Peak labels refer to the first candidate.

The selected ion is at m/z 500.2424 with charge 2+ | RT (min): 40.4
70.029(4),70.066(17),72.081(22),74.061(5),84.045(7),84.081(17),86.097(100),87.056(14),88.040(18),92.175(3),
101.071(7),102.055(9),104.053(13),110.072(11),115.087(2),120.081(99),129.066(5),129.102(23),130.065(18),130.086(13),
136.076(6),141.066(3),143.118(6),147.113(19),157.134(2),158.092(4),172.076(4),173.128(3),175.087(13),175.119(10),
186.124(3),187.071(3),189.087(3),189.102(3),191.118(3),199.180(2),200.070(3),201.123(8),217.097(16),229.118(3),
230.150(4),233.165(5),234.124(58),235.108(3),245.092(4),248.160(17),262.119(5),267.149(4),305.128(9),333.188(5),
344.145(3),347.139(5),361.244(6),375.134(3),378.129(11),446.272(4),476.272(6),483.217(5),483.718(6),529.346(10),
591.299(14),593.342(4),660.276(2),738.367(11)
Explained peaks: 147.113: y1, 248.160: y2, 361.244: y3, 476.272: y4, 591.299: y5, 738.367: y6, 262.119: b2, 129.102: y1-H2O, 130.086: y1-NH3, 230.150: y2-H2O, 245.092: b2-NH3, 87.056: a1, 234.124: a2, 201.123: int(DL-CO), 229.118: int(DL), 344.145: int(DDL), 378.129: int(FDD), 74.061: T immonium, 84.081: K-NH3 immonium, 86.097: L/I immonium, 88.040: D immonium, 120.081: F immonium
Interpretation: NFFDDLTK, 0.99
Mods: none; Formula: C46H66N10O15; Calculated mass: 998.4709 Da; Precursor mass error: -0.7 ppm; Explained intensity: 63%; Bond coverage: 6 of 7; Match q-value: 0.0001; Protein: Chaperone protein DnaJ (dnaJ, B6EKA0); Species: Aliivibrio salmonicida; Measured neutral mass: 998.470 Da; Order not fixed by the main ion series: N1-F2

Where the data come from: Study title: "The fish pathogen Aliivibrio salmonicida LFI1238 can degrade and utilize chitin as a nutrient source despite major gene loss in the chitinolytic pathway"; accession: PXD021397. Organism of origin: Aliivibrio salmonicida LFI1238. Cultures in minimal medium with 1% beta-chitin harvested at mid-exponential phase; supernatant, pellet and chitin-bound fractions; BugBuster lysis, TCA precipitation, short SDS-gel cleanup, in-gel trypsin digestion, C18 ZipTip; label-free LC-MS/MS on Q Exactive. Experimental condition: strain: LFI1238; medium: minimal medium with 1% beta-chitin as sole carbon source; time: mid-exponential phase. The protease here was trypsin. MS2 spectra: HCD, acquired on Q Exactive.